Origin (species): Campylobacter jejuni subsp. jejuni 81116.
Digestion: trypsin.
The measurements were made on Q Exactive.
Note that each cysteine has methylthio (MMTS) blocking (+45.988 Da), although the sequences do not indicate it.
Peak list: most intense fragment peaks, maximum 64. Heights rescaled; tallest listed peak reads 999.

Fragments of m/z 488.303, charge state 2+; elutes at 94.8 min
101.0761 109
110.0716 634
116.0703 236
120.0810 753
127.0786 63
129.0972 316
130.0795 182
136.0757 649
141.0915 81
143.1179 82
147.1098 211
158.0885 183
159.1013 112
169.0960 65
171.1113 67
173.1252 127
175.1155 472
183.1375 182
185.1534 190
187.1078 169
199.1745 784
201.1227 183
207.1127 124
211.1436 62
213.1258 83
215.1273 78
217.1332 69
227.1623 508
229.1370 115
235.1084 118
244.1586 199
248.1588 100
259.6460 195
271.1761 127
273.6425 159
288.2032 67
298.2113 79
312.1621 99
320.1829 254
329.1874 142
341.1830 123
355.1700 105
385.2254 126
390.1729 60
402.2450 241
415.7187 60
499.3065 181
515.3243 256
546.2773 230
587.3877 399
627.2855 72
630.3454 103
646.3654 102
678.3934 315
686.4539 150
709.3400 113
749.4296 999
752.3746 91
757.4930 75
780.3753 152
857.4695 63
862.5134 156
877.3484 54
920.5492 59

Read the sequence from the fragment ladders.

A precursor at m/z 488.303 with charge 2+ means a neutral mass of 974.591 Da.

y ladder as read from the C-terminus, with water plus a proton (19.018) as the base:
y1 175.1155: +156.0977 = R
y2 288.2032: +113.0877 = L/I
y? 402.2450: +114.0418 = maybe N, or G + G
y? 515.3243: +113.0793 = L/I
y? 678.3934: +163.0691 = Y
y? 749.4296: +71.0362 = A
y? 862.5134: +113.0838 = L/I
Intact peptide (MH+) less the final y ion: 113.09 = L/I

The steps fix LLAYL<gap 114.0418>LR, where a mass stands for residues that they leave open. Each L may be isoleucine.

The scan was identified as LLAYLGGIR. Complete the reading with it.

GG accounts for the 114.0418 gap (calc. 114.043).
Total: 974.591 Da calculated, 974.591 Da from the precursor.

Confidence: confident
Assignments: 136.0757 Y immonium, 175.1155 y1+, 271.1761 y2-NH3+, 288.2032 y2+, 298.2113 b3+, 402.2450 y4+, 515.3243 y5+, 678.3934 y6+, 749.4296 y7+, 862.5134 y8+